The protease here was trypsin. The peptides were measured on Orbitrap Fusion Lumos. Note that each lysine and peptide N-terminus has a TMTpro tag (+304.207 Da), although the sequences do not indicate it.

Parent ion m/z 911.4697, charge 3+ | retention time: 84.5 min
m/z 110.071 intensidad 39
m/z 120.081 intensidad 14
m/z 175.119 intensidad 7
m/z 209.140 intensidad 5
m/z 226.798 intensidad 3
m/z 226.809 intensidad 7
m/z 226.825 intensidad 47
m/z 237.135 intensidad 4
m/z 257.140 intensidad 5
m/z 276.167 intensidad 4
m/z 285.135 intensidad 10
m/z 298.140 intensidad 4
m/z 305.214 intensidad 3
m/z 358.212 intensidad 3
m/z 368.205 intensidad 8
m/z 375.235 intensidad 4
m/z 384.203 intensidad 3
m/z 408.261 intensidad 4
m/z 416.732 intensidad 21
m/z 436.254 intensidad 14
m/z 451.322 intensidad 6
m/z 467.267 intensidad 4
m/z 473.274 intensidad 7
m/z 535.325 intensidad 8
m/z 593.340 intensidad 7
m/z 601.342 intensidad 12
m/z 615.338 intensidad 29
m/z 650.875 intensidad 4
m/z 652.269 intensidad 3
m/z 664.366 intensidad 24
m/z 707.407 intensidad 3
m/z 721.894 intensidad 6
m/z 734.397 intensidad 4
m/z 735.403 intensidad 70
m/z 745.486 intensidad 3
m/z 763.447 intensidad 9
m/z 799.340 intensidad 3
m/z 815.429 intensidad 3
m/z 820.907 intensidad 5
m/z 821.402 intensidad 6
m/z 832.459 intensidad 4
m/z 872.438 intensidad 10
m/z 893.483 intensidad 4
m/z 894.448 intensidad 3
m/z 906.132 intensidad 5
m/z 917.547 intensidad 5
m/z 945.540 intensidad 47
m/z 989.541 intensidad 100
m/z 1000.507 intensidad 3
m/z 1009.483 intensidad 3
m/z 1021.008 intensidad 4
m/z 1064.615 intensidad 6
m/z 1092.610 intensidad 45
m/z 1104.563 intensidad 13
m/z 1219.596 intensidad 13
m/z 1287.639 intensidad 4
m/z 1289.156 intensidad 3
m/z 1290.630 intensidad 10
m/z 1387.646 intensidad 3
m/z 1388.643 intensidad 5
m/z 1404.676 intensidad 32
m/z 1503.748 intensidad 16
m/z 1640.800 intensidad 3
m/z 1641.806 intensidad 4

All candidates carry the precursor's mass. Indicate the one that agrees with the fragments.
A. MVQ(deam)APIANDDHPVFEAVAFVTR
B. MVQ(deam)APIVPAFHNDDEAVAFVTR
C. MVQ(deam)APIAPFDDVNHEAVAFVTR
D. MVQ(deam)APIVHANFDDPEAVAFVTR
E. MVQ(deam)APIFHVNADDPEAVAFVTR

Pick E, MVQ(deam)APIFHVNADDPEAVAFVTR. A count of matched b and y ions gives 13 for A, 13 for B, 13 for C, 17 for D and 25 for E.

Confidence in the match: very high
Fragment matches:
110.071,H immonium
120.081,F immonium
175.119,y1
209.140,internal-HV-CO
237.135,internal-HV
257.140,internal-FH-CO
276.167,y2
285.135,internal-FH
298.140,internal-Q(deam)AP
305.214,cleaved tag
358.212,y3-NH3
375.235,y3
384.203,internal-FHV
408.261,a1
436.254,b1
535.325,b2
593.340,y5
615.338,b8^2
664.366,b3
707.407,a4
721.894,b10^2
735.403,b4
763.447,y7
815.429,b5-NH3
820.907,y15^2
821.402,y15^2 13C
832.459,b5
872.438,b13^2
894.448,y16^2
917.547,a6
945.540,b6
989.541,y9
1021.008,b16^2
1064.615,a7
1092.610,b7
1104.563,y10
1219.596,y11
1290.630,y12
1387.646,y13-NH3
1388.643,y13-NH3 13C
1404.676,y13
1503.748,y14
1640.800,y15
1641.806,y15 13C